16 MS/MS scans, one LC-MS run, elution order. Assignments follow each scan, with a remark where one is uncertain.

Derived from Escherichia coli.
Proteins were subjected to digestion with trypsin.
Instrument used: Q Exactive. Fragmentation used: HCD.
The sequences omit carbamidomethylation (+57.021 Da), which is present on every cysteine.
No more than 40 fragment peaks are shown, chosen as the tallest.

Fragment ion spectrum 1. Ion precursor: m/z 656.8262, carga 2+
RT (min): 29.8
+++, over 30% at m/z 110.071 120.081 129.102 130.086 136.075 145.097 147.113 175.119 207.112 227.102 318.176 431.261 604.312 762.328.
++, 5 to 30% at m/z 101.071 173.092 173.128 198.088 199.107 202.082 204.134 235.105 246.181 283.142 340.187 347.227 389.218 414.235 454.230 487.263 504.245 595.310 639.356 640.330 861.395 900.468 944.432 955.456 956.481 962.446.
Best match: no peptide assigned
Observed mass: 1311.638 Da

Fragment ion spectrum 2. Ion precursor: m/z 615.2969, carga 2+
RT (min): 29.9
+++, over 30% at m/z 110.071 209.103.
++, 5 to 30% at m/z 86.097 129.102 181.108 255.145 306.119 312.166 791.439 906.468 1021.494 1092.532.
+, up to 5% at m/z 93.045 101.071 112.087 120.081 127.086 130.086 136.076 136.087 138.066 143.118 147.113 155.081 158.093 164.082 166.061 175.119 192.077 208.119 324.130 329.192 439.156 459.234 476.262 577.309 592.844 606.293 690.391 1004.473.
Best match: HAYQLHWM(ox)K
Confidence: less likely
Observed mass: 1228.579 Da
Fragment ions:
y_1+: 147.113
y_7+: 1021.494
y_8+: 1092.532
b_2+: 209.103
y_1-H2O+: 129.102
y_1-NH3+: 130.086
y_7-NH3+: 1004.473
a_2+: 181.108
prec-H2O++: 606.293
immonium L/I: 86.097
immonium Q: 101.071
immonium H: 110.071
immonium Y: 136.076

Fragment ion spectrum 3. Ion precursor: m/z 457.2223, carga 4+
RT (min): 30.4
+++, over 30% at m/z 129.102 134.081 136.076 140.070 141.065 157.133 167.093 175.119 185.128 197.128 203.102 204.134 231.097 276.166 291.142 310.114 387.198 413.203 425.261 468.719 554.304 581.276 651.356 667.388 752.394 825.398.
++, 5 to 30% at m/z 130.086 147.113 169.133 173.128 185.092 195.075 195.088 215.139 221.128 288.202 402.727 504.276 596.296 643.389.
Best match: no reliable match
Observed mass: 1824.860 Da

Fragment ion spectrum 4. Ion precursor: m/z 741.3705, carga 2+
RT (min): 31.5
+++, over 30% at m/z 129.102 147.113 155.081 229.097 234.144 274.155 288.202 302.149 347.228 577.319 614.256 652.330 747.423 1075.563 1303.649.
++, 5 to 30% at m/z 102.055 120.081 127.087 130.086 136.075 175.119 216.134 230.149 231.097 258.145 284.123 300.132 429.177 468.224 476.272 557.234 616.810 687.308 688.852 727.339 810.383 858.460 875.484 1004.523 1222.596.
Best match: unassigned
Observed mass: 1480.726 Da

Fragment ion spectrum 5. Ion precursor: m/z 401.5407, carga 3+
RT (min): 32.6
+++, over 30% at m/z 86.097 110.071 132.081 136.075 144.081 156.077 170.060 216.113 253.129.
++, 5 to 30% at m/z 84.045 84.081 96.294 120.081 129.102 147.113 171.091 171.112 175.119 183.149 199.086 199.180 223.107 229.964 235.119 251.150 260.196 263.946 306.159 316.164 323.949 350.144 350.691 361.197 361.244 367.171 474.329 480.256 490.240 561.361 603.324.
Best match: no reliable match
Observed mass: 1201.600 Da

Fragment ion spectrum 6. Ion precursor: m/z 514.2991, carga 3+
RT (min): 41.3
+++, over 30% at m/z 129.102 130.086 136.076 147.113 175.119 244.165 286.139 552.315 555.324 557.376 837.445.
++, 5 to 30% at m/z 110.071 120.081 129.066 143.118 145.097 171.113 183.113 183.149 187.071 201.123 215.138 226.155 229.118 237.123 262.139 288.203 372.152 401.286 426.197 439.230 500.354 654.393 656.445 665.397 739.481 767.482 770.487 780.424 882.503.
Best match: not identified
Observed mass: 1539.875 Da
Several fragments fit a peptide of similar m/z: AGENVGVLLR (2+), giving b_2+ 129.066, y_1+ 175.119, y_2+ 288.203, b_4+ 372.152, y_3+ 401.286, y_4+ 500.354, y_5+ 557.376, y_6+ 656.445, y_7+ 770.487

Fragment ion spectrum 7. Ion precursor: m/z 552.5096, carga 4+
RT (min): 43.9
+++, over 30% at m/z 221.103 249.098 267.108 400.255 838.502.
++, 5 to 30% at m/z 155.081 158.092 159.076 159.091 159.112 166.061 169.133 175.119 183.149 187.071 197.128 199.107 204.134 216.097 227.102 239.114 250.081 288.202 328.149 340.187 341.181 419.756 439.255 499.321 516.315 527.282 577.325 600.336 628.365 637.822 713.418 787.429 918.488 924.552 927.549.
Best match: unassigned
Observed mass: 2206.009 Da

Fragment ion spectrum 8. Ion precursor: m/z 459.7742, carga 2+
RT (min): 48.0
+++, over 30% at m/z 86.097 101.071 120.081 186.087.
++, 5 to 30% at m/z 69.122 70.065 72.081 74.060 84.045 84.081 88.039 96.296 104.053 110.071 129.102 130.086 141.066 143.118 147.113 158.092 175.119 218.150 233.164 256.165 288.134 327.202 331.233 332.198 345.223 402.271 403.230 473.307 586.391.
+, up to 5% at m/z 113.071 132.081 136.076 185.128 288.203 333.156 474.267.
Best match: QFGIKTPK
Confidence: less likely
Observed mass: 917.534 Da
Fragment ions:
y_1+: 147.113
y_4+: 473.307
y_5+: 586.391
b_3+: 333.156
y_1-H2O+: 129.102
y_1-NH3+: 130.086
y_3-H2O+: 327.202
a_1+: 101.071
immonium P: 70.065
immonium T: 74.060
immonium Q-NH3: 84.045
immonium K-NH3: 84.081
immonium L/I: 86.097
immonium F: 120.081

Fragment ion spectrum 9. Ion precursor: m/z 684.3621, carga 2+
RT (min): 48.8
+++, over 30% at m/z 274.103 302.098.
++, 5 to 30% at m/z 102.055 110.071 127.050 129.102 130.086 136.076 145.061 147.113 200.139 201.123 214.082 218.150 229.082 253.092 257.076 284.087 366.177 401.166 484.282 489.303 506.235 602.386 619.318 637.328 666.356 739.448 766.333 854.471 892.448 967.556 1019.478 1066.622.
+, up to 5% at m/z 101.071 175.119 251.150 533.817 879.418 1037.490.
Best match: unidentified
Observed mass: 1366.710 Da

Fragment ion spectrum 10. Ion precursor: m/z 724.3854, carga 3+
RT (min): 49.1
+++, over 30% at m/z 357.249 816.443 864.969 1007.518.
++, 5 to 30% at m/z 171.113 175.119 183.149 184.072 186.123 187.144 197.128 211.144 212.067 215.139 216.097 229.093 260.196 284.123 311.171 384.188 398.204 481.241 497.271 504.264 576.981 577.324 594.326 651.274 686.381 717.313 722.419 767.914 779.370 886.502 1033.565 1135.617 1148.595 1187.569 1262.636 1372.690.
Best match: no peptide assigned
Observed mass: 2170.134 Da

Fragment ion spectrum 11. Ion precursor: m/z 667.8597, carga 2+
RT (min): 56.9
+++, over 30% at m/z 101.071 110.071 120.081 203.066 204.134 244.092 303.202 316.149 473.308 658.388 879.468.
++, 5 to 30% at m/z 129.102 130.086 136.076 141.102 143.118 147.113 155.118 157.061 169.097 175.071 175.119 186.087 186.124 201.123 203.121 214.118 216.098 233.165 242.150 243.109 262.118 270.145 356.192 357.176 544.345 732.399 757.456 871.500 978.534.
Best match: unknown
Observed mass: 1333.705 Da

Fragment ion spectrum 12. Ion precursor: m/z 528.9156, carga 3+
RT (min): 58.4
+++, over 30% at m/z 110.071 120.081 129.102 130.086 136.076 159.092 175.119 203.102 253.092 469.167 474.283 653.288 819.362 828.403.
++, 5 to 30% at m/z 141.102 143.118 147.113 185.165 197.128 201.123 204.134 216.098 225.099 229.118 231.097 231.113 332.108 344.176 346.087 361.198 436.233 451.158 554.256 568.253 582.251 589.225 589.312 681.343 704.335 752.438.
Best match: DHTDIAIDDDLWR
Confidence: almost certain
Elemental formula: C68H101N19O25
Share of listed intensity explained: 52%
Observed mass: 1583.725 Da
Fragment ions:
y_1+: 175.119
y_2+: 361.198
y_3+: 474.283
y_4+: 589.312
y_5+: 704.335
y_6+: 819.362
b_2+: 253.092
b_4+: 469.167
b_5+: 582.251
b_6+: 653.288
b_4-H2O+: 451.158
a_2+: 225.099
a_5+: 554.256
int. DI-CO: 201.123
int. DI: 229.118
int. DDD: 346.087
immonium H: 110.071
immonium W: 159.092

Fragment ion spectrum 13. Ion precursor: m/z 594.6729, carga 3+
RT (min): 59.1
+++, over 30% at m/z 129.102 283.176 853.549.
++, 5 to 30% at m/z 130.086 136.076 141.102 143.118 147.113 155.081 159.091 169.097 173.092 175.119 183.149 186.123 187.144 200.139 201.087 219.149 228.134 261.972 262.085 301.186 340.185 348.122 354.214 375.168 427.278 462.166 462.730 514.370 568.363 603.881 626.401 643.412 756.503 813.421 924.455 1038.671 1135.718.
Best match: unknown
Observed mass: 1780.997 Da

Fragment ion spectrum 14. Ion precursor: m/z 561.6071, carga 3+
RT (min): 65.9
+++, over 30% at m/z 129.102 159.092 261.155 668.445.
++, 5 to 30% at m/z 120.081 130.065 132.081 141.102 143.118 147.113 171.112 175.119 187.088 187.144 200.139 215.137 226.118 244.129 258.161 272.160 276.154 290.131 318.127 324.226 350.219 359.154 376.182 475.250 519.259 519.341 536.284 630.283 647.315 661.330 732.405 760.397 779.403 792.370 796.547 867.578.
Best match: not identified
Observed mass: 1681.799 Da

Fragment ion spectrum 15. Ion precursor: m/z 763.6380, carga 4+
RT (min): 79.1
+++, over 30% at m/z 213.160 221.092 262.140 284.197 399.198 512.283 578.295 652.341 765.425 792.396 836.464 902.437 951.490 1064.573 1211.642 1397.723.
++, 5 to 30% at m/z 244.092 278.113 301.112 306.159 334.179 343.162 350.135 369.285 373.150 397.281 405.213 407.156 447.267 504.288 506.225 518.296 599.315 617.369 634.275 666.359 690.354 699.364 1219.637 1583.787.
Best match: unidentified
Observed mass: 3050.523 Da

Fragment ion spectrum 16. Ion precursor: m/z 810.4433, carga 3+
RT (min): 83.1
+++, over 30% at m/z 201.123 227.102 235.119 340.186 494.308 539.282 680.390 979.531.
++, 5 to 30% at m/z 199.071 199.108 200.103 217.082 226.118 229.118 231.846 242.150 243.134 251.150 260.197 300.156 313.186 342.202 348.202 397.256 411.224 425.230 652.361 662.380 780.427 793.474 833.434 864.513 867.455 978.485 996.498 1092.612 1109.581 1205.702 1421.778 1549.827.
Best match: DIPELAQLQSEILDAIWPHLK
Confidence: almost certain
Elemental formula: C112H177N27O33
Share of listed intensity explained: 87%
Observed mass: 2428.308 Da
Fragment ions:
y_2+: 260.197
y_3+: 397.256
y_4+: 494.308
y_5+: 680.390
y_6+: 793.474
y_7+: 864.513
y_8+: 979.531
y_9+: 1092.612
y_10+: 1205.702
y_12+: 1421.778
y_13+: 1549.827
b_2+: 229.118
a_2+: 201.123
int. SE-H2O: 199.071
int. PE-CO: 199.108
int. AQ: 200.103
int. SE: 217.082
int. PE: 227.102
int. PH: 235.119
int. QL: 242.150
int. EL: 243.134
int. HL: 251.150
int. LDA: 300.156
int. LAQ: 313.186
int. IPE: 340.186
int. ILD: 342.202
int. PHL: 348.202
int. PELA: 411.224
int. PELAQ: 539.282
int. PELAQL: 652.361